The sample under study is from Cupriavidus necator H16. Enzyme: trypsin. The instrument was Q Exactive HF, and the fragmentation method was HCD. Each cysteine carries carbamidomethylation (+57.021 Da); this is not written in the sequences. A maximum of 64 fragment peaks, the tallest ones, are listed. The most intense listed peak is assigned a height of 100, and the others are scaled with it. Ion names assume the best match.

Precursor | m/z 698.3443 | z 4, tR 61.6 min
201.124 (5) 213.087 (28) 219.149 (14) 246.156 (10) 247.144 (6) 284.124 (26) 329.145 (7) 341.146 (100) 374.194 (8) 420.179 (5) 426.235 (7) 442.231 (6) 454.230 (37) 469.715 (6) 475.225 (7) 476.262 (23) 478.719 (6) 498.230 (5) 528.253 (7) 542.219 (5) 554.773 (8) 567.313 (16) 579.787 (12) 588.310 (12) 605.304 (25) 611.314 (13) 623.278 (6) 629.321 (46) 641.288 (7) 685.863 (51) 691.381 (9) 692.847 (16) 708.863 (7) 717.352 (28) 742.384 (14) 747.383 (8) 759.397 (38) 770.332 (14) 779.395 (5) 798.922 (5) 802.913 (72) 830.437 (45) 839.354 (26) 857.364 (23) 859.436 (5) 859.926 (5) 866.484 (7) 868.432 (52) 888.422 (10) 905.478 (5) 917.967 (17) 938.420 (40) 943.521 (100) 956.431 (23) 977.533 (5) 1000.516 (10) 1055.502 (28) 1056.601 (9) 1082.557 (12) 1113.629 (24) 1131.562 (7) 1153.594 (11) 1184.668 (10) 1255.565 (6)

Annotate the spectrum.
internal TV (201.124); internal PAD (284.124); b8-18^2 (420.179); b9-18^2 (469.715); y4 (476.262); b9^2 (478.719); b10^2 (528.253); b5 (542.219); y10^2 (579.787); y5 (605.304); b6-18 (623.278); y11^2 (629.321); b6 (641.288); y12^2 (685.863); y13^2 (759.397); b7 (770.332); y14^2 (802.913); b8-18 (839.354); b8 (857.364); y15-18^2 (859.436); y15-17^2 (859.926); y15^2 (868.432); y8 (888.422); y16^2 (917.967); b9-18 (938.420); b9 (956.431); b10 (1055.502); b12-18 (1255.565)

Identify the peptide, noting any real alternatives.
1. DSTHTVESVVMSFIVNRPADEPGFR 99%

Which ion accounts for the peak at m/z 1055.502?
Assignment for m/z 1055.502: b10, i.e. the first 10 residues (DSTHTVESVV), charge 1+.

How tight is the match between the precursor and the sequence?
The theoretical value, m/z 698.3433, yields a relative error of +1.4 ppm.

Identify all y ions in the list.
y4, y5, y8, y10, y11, y12, y13, y14, y15 and y16.